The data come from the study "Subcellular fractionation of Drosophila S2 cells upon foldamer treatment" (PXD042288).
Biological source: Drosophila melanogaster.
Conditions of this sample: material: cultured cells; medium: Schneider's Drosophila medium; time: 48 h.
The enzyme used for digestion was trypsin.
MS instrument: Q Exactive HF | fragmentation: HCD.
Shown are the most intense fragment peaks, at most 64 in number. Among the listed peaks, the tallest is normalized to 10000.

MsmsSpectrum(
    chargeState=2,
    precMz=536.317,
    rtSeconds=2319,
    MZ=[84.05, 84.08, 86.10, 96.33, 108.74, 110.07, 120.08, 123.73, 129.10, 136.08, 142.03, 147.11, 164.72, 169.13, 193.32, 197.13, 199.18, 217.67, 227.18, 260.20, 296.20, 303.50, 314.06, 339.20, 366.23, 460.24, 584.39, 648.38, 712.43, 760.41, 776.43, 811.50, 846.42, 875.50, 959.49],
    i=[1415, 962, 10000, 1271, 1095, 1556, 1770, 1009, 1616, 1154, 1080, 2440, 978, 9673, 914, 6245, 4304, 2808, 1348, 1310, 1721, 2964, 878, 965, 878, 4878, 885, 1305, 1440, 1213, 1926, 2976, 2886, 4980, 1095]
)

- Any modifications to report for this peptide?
  Yes, the peptide has oxidation on M6.

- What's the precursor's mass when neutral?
  1070.619 Da [(m/z − 1.00728) × 2].

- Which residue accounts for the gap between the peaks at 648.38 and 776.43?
  The spacing comes out at 128.05. That corresponds to glutamine (Q), residue mass 128.06.

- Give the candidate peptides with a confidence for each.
  PVVQAM[Oxidation]GILK (prob. 0.99)

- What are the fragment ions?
  immonium Q-NH3	84.05
immonium K-NH3	84.08
immonium L/I	86.10
y1-H2O	129.10
y1	147.11
a2	169.13
b2	197.13
int IL-CO	199.18
int IL	227.18
y2	260.20
b3	296.20
y6	648.38
y7	776.43
y8-CH4SO	811.50
y8	875.50

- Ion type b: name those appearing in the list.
  b2 and b3.